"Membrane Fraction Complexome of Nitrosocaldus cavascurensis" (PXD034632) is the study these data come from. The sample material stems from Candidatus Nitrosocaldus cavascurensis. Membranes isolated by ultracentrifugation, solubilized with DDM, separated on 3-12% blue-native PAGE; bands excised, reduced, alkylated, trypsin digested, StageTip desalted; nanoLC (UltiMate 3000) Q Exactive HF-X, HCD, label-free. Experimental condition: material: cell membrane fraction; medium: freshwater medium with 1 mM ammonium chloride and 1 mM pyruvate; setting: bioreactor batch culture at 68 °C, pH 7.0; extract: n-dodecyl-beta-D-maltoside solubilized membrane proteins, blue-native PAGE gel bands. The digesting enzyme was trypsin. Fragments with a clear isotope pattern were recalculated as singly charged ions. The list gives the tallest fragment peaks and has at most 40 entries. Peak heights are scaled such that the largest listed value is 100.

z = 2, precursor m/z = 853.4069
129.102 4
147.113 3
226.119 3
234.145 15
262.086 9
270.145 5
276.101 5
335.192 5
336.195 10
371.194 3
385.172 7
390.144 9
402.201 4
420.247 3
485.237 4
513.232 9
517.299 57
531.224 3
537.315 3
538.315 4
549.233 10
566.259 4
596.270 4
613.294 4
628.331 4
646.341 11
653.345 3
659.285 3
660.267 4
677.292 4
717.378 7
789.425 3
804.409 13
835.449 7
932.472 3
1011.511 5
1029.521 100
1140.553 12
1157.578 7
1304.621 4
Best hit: SSINM[+15.9949]QPQSAEPSVSK
Certainty: 99%
Modifications: oxidation on M5 | Molecular formula: C69H116N20O28S | Share of listed intensity explained: 89% | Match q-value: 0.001 | Protein: Uncharacterized protein (NCAV_1181, A0A2K5ARR9) | Position in protein: 93-108 | Organism: Candidatus Nitrosocaldus | Precursor neutral mass: 1704.799 Da | Order taken from the database: S1-N4, S13-V14
Fragment assignments: 1029.52 is y(10) | 517.30 is y(5) | 234.15 is y(2) | 804.41 is y(8) | 1140.55 is y(11)-NH3 | 646.34 is y(6) | 549.23 is b(5) | 390.14 is internal NM[+15.9949]Q | 262.09 is internal NM[+15.9949] | 513.23 is internal PQSAE | 385.17 is b(4)-NH3 | 717.38 is y(7) | 1157.58 is y(11) | 270.15 is b(3)-H2O | 276.10 is internal M[+15.9949]Q | 1011.51 is y(10)-H2O | 660.27 is b(6)-NH3 | 677.29 is b(6) | 628.33 is y(6)-H2O | 129.10 is y(1)-H2O | 613.29 is b(6)-CH4SO | 402.20 is b(4) | 1304.62 is y(12) | 485.24 is b(5)-CH4SO | 147.11 is y(1) | 531.22 is b(5)-H2O | 226.12 is internal QP | 932.47 is y(9) | 371.19 is internal PSVS | 420.25 is y(4) | 659.29 is b(6)-H2O